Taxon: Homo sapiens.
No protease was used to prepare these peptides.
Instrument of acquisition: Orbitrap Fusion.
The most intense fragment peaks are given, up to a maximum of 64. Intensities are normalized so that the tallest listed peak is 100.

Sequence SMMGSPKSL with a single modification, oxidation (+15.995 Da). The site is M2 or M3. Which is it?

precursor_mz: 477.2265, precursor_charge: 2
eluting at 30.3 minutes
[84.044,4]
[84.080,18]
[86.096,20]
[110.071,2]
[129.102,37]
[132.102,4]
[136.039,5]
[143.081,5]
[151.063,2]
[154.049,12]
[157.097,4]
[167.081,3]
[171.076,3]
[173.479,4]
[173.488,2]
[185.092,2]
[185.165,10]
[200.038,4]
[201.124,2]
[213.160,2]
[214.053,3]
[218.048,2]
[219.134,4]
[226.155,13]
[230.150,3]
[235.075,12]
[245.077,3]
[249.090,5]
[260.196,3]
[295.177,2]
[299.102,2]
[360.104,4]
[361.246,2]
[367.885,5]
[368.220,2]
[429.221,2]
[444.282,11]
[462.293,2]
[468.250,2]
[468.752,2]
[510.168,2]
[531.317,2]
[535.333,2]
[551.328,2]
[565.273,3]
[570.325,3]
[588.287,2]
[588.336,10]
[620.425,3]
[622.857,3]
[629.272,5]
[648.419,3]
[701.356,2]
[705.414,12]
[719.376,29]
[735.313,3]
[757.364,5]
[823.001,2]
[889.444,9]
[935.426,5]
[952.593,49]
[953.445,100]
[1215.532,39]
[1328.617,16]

M2 bears the modification, and the peptide is SM(+15.99)MGSPKSL. With the modification on M2 there is a fit to b2 at 235.075 and y7 at 719.376; with it on M3 there is not.

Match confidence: almost certain, 99%
Fragment ions: parent at 953.45, y7 at 719.38, imm. L/I at 86.10, imm. K-NH3 at 84.08, b2 at 235.08, y4 at 444.28, y6 at 588.34, y2 at 219.13, y1 at 132.10, y6-H2O at 570.33, b2-CH4SO at 171.08, b7 at 735.31, b5 at 510.17, y5 at 531.32, y2-H2O at 201.12